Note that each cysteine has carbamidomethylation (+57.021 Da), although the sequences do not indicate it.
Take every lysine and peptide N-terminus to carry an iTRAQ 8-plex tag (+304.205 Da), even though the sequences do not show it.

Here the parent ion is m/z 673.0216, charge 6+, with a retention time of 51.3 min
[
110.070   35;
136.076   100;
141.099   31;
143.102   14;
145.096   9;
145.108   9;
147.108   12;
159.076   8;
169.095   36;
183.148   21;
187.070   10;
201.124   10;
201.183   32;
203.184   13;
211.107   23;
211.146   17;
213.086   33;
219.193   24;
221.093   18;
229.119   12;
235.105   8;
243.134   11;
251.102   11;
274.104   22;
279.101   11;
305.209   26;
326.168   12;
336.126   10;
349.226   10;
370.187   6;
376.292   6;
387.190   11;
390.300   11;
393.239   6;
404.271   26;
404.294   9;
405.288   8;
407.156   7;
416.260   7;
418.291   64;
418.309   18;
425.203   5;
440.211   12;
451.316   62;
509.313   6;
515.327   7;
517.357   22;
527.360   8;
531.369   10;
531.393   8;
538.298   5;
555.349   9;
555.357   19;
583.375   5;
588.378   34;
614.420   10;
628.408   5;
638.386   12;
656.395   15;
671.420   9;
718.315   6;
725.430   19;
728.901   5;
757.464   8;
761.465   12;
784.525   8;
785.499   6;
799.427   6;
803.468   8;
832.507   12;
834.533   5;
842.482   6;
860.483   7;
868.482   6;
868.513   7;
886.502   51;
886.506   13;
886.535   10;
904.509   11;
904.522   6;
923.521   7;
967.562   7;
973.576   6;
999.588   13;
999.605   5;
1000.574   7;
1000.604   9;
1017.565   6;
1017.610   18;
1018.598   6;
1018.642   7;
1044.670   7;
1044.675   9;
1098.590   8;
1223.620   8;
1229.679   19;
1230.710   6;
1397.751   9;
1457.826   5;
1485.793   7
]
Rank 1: LHTFTLPDLNYDYGALEPAISGEIMEIHHK (almost certain)
Calculated monoisotopic mass: 4032.0916 Da; Matched intensity: 42%; Bonds covered: 15 of 29; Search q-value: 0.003; Measured neutral mass: 4032.086 Da; Cleavage: one end was not made by the enzyme
Assignments:
110.070 Imm-H
136.076 Imm-Y
274.104 internal SGE
305.209 whole tag
326.168 internal LPD
390.300 a1+
393.239 b4-H2O++
407.156 internal DYGA
418.291 b1+
440.211 internal PDLN
451.316 y1+
509.313 b6++
527.360 a2+
555.357 b2+
588.378 y2+
628.408 a3+
638.386 b3-H2O+
656.395 b3+
725.430 y3+
728.901 b10++
799.427 y11++
803.468 b4+
886.506 b5-H2O+
904.522 b5+
967.562 y5+
999.588 b6-H2O+
1017.610 b6+
1098.590 y6+
1229.679 b8+
1397.751 y9+

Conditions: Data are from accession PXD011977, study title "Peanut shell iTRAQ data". This one is from Arachis hypogaea. Experimental condition: run type: fraction series; material: shell; extract: high-pH reversed-phase peptide fraction; itraq channels: mixed treatment conditions. The digesting enzyme was trypsin. Mass spectrometer used: TripleTOF 5600.